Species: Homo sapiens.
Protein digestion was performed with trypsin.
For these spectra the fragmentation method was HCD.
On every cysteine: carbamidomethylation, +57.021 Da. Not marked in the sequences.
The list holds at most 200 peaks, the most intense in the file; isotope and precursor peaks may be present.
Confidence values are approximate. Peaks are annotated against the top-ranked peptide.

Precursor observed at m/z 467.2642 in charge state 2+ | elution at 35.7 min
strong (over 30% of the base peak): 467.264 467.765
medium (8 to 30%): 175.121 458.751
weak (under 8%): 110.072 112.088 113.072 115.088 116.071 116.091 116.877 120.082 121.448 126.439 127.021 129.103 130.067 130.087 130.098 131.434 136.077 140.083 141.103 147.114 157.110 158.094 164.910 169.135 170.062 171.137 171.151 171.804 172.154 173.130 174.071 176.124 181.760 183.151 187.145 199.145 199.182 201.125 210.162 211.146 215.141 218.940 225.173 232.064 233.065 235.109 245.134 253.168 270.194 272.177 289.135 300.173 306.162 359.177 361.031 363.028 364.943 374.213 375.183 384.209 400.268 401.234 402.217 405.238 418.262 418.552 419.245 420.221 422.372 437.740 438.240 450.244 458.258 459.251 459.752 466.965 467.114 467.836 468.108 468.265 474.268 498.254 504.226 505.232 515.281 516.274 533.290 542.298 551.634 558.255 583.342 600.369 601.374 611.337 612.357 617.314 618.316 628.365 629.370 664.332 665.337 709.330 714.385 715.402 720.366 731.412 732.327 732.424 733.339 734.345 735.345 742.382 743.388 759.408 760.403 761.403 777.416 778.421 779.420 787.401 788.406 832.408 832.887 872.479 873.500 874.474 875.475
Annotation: 467.264 p++ | 467.765 p++ iso1 | 458.751 p-NH3++ | 175.121 y_1 | 459.251 p-NH3++ iso1 | 468.265 p++ iso2 | 628.365 b_5 | 777.416 y_6 | 759.408 b_6 | 515.281 b_4 | 664.332 y_5 | 600.369 a_5 | 731.412 a_6 | 158.094 y_1-NH3 | 778.421 y_6 iso1 | 629.370 b_5 iso1 | 289.135 y_2-NH3 | 611.337 b_5-NH3 | 157.110 y_1-H2O | 533.290 y_4 | 112.088 Imm-R-NH3 | 459.752 p-NH3++ iso2 | 665.337 y_5 iso1 | 498.254 b_4-NH3 | 742.382 b_6-NH3 | 458.258 p-H2O++ | 176.124 y_1 iso1 | 601.374 a_5 iso1 | 253.168 b_2-NH3 | 359.177 internal-LMN | 743.388 b_6-NH3 iso1 | 401.234 b_3 | 779.420 y_6 iso2 | 384.209 b_3-NH3 | 245.134 internal-LM | 419.245 y_3 | 402.217 y_3-NH3 | 306.162 y_2 | 270.194 b_2
Putative peptide: RLMNLMR [almost certain]
Modified residues: none; Calculated mass: 932.5048 Da; Matched intensity: 78%; Cleavages seen: 6 of 6; Protein's organism: Homo sapiens; Observed mass: 932.514 Da; Order taken from the database: none